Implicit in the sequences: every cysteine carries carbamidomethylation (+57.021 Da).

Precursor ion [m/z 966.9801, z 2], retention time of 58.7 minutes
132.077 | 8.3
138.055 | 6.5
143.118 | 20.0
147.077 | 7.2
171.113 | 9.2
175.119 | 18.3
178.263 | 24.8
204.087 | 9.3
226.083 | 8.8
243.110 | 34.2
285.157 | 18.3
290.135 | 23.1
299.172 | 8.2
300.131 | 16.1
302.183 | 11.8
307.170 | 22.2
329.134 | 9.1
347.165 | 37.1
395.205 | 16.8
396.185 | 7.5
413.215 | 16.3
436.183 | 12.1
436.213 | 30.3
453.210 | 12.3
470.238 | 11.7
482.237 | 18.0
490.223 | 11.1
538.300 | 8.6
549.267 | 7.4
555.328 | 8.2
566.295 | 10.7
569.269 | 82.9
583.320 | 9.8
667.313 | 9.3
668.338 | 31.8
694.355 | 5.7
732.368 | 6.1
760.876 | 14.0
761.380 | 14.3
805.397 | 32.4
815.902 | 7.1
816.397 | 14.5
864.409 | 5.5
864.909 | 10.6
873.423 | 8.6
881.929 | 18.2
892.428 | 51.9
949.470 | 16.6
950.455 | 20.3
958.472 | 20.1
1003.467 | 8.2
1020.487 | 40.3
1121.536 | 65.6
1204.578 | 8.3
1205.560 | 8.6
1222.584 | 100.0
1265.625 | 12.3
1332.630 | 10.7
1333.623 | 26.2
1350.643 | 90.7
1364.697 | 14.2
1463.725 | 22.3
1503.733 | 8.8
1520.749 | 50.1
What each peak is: y1 = 175.119, y3 = 395.205, y4 = 482.237, y5 = 569.269, y6 = 668.338, y7 = 805.397, y8 = 892.428, y9 = 1020.487, y10 = 1121.536, y11 = 1222.584, y12 = 1350.643, y13 = 1463.725, y13^2 = 732.368, y14 = 1520.749, y14^2 = 760.876, y16^2 = 881.929, b2 = 171.113, b3 = 285.157, b4 = 413.215, b5 = 470.238, b6 = 583.320, b12 = 1265.625, b13 = 1364.697, y9-NH3 = 1003.467, y11-H2O = 1204.578, y11-NH3 = 1205.560, y12-H2O = 1332.630, y12-NH3 = 1333.623, y12-NH3^2 = 667.313, y14-NH3 = 1503.733, y15-H2O^2 = 815.902, y15-NH3^2 = 816.397, y16-NH3^2 = 873.423, b4-NH3 = 396.185, b5-NH3 = 453.210, b6-NH3 = 566.295, b7-NH3 = 694.355, a2 = 143.118, a6 = 555.328, p-NH3^2 = 958.472, internal NQ = 243.110, internal QGL = 299.172, internal NQG = 300.131, y14^2+i = 761.380
Sequence: GINQGLQTTQSHVSSGYR (0.99)
Mods: none
Precursor mass error: +0.4 ppm
Share of listed intensity explained: 78%
Backbone bonds with an ion: 15 of 17
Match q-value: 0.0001
Protein: Flagellin (flaCch2, Q2KCF0)

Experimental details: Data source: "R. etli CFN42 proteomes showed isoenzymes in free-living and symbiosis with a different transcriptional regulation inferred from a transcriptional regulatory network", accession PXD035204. The sample material stems from Rhizobium etli CFN 42. Experimental condition: strain: CFN42; material: free-living cells; setting: free-living culture; time: 6 h growth; medium: minimal medium with ammonium chloride and succinate. Digestion was done with trypsin. The instrument was LTQ, and the fragmentation method was HCD.